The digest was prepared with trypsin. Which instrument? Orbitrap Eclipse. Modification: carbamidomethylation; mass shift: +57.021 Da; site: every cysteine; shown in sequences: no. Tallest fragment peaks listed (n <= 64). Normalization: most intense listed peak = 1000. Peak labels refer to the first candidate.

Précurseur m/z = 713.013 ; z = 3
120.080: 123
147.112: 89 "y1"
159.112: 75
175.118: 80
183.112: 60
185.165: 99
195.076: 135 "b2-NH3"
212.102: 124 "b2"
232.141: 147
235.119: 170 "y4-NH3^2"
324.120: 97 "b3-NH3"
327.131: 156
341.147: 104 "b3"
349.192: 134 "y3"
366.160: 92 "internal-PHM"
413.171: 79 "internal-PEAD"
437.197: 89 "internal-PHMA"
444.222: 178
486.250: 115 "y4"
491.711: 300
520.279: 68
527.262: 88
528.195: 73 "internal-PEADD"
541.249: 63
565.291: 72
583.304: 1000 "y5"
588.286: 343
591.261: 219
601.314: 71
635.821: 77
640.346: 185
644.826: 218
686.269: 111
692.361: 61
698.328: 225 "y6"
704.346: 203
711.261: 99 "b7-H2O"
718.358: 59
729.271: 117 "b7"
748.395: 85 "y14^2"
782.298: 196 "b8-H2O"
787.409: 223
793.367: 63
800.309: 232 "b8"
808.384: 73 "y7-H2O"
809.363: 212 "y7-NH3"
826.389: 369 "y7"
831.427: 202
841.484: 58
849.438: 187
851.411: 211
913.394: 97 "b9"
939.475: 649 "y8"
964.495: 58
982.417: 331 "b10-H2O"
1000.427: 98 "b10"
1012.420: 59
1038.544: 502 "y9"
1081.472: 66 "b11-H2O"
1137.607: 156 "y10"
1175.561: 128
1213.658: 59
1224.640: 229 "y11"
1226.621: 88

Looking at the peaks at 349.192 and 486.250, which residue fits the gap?
The step is 137.058; histidine (H) has residue mass 137.059 and matches it.

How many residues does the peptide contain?
Peptide length = 20 residues.

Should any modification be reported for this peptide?
Negative.

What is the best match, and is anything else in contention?
  NPEADDSALSVVLQDPHMAK	95%
  PNEADDSALSVVLQDPHMAK	5%

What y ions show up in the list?
y1, y3, y4, y5, y6, y7, y8, y9, y10, y11 and y14.

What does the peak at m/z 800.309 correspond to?
The peak at m/z 800.309 belongs to b8, i.e. the first 8 residues (NPEADDSA), charge 1+.

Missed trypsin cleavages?
No, none.